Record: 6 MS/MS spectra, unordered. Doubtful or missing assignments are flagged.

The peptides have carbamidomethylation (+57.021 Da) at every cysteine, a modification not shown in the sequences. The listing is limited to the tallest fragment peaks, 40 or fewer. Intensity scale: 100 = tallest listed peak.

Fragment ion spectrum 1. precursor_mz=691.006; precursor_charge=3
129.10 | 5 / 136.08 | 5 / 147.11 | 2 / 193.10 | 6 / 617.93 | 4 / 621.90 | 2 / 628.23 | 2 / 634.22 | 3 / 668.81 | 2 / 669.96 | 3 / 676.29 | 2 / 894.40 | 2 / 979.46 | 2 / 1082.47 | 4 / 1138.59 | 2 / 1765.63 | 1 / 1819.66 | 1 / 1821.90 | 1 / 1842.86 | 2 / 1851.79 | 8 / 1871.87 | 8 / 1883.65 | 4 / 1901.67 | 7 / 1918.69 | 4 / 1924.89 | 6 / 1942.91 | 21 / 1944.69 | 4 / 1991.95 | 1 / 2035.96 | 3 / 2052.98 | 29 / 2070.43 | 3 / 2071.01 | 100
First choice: KAGTQIENIDEDFRDGLK, carrying a sodium ion in place of a proton (+21.982 Da) at an undetermined site
Estimated confidence: 40%
Neutral mass: 2069.996 Da
Assignments: y1 147.11; y16 1871.87; y17 1942.91; b12²⁺ 668.81; b17 1924.89; y1-H2O 129.10; precursor 2071.01

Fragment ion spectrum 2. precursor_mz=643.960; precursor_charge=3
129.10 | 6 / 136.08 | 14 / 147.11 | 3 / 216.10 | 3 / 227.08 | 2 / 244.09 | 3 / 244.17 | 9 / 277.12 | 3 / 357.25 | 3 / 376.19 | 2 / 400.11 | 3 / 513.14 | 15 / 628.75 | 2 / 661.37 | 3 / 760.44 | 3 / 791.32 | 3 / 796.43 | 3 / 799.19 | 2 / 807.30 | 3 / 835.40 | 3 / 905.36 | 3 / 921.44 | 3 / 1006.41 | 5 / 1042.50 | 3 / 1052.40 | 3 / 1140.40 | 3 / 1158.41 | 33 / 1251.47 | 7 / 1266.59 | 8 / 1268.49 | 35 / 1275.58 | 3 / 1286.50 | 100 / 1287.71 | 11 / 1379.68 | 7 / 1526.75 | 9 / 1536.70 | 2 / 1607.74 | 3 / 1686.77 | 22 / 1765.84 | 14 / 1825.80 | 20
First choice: NECFLSHKDDS(fo)PDLPK
Estimated confidence: 75%
Neutral mass: 1928.858 Da
Assignments: y1 147.11; y2 244.17; y3 357.25; y9 1042.50; y11 1266.59; y12 1379.68; y13 1526.75; y14 1686.77; b2 244.09; y1-H2O 129.10; a2 216.10

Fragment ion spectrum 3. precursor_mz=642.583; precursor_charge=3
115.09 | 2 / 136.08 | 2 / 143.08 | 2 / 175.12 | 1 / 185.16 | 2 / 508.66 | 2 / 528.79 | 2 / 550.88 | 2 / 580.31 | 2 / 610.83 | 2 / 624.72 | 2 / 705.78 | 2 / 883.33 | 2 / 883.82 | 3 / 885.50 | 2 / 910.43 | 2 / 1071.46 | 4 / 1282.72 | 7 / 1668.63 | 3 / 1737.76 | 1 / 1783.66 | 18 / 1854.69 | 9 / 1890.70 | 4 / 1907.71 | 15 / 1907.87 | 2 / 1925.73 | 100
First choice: AADEEAFEDNSEEYIR, carrying a calcium ion in place of two protons (+37.947 Da) at an undetermined site
Estimated confidence: 40%
Neutral mass: 1924.727 Da
Assignments: y1 175.12; y4 580.31; y7 910.43; y11²⁺ 705.78; y13 1668.63; y14 1783.66; y15 1854.69; b2 143.08; y14-H2O²⁺ 883.33; y14-NH3²⁺ 883.82; a2 115.09; precursor 1925.73; imm. Y 136.08

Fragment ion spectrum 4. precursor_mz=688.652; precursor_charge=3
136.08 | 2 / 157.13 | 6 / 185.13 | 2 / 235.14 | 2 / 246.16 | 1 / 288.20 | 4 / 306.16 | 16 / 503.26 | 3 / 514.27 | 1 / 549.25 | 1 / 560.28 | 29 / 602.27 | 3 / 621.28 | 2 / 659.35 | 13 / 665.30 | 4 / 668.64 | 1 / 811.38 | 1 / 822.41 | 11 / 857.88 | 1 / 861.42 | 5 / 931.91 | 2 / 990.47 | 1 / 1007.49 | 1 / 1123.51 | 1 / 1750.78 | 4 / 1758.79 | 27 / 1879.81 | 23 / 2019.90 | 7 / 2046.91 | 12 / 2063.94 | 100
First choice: ALEEETKNHEAQIQDMR, carrying a sodium ion in place of a proton (+21.982 Da) at an undetermined site
Estimated confidence: 40%
Neutral mass: 2062.934 Da
Assignments: y2 306.16; y4 549.25; y7 861.42; y8 990.47; y13²⁺ 811.38; y14 1750.78; y15 1879.81; b2 185.13; b10²⁺ 602.27; b15 1758.79; y15-NH3²⁺ 931.91; a2 157.13; precursor 2063.94

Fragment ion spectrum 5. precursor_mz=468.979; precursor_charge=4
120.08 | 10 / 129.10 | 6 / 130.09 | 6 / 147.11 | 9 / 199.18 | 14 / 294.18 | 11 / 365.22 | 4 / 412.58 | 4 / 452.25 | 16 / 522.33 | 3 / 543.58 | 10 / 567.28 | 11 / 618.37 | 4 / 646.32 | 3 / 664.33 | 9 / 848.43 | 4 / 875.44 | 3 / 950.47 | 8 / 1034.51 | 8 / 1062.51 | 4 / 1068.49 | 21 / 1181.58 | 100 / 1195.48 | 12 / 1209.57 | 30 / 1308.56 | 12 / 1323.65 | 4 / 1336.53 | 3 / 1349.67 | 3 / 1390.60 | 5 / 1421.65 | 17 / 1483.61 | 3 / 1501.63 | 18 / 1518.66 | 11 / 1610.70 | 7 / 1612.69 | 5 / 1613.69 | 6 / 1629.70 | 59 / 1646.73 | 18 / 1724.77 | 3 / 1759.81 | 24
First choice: not identified
Neutral mass: 1871.887 Da

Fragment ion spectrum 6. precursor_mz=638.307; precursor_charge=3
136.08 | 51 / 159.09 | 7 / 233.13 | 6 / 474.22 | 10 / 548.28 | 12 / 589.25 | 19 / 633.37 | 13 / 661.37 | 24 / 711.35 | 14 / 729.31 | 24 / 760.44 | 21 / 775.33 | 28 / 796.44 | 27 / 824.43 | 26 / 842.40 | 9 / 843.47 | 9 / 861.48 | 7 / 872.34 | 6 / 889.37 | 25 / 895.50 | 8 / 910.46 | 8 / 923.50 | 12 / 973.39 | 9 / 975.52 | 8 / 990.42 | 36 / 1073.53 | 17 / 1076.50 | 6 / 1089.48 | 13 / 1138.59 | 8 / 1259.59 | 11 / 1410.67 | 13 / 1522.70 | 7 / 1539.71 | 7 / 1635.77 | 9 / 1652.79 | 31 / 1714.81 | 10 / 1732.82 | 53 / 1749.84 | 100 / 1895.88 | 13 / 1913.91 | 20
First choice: no reliable match
Neutral mass: 1911.899 Da

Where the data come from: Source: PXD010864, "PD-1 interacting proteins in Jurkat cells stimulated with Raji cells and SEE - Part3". Sample: Homo sapiens. Affinity purification-mass spectrometry of Twin-Strep-tagged PD-1 expressed in Jurkat T cells to define the PD-1 interactome after contact with Raji B cells, with or without PD-L1 and the superantigen SEE. Cells were lysed before or 2 and 5 min after contact, with untagged PD-1 Jurkat cells as specificity controls, in three biological replicates. The runs here are peak lists from data-dependent runs used for spectral library building. enzyme=trypsin. For these measurements the instrument was Orbitrap Fusion Lumos. Fragment peaks have been charge-reduced to 1+ wherever their charge could be determined.